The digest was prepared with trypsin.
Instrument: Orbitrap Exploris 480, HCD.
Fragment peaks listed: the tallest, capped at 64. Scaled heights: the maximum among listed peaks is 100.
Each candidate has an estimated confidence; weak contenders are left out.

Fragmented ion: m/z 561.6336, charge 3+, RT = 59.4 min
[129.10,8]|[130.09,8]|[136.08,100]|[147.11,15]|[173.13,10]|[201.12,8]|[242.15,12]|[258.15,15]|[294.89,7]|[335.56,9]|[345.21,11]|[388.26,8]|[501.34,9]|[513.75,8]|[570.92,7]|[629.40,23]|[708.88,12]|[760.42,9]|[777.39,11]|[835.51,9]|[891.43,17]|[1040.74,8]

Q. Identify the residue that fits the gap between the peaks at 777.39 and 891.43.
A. The distance between the peaks is 114.04, which fits the residue mass of asparagine (N), 114.04.

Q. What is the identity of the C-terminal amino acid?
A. K, that is, lysine.

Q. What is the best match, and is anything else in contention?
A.
1. YSLREQNYGAIIQK, 99%

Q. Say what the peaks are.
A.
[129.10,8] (y1-H2O)|[130.09,8] (y1-NH3)|[136.08,100] (imm. Y)|[147.11,15] (y1)|[173.13,10] (SL-CO internal)|[201.12,8] (SL internal)|[242.15,12] (IQ internal)|[258.15,15] (y2-NH3)|[294.89,7] (unassigned)|[335.56,9] (unassigned)|[345.21,11] (unassigned)|[388.26,8] (y3)|[501.34,9] (y4)|[513.75,8] (unassigned)|[570.92,7] (unassigned)|[629.40,23] (y6)|[708.88,12] (unassigned)|[760.42,9] (y13(2+))|[777.39,11] (b6)|[835.51,9] (unassigned)|[891.43,17] (b7)|[1040.74,8] (unassigned)

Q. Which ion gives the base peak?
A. You are looking at imm. Y at m/z 136.08, which corresponds to the immonium ion of tyrosine.